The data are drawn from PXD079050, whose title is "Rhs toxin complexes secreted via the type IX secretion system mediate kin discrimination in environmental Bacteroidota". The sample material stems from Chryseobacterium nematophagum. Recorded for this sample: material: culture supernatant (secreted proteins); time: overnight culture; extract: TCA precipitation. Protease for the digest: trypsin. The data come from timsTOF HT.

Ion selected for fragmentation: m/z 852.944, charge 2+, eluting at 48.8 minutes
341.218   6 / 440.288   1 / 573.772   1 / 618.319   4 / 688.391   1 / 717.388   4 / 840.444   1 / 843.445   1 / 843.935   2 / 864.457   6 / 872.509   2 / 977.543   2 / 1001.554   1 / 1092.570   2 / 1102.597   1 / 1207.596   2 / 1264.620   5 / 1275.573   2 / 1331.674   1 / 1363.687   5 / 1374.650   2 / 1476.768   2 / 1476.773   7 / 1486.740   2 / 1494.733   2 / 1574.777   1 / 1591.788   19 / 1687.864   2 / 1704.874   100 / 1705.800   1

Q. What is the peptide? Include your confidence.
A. IPYNDTQ(+0.98)ALEEVLAK - very strong, 99%

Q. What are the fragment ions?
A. 1704.874 is parent, 1591.788 is y14, 1374.650 is b12, 1275.573 is b11, 843.935 is parent-H2O++, 872.509 is y8, 1494.733 is y13, 688.391 is y6, 1574.777 is y14-NH3, 1001.554 is y9, 1102.597 is y10, 1331.674 is y12

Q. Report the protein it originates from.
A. ornithine aminotransferase (rocD, A0A3M7L6D7), residues 177 to 191.

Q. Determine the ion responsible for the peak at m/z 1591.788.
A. m/z: 1591.788 | Ion: y14 | Description: the last 14 residues (PYNDTQALEEVLAK), charge 1+

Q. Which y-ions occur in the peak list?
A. y6, y8, y9, y10, y12, y13 and y14.

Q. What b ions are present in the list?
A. b11 and b12.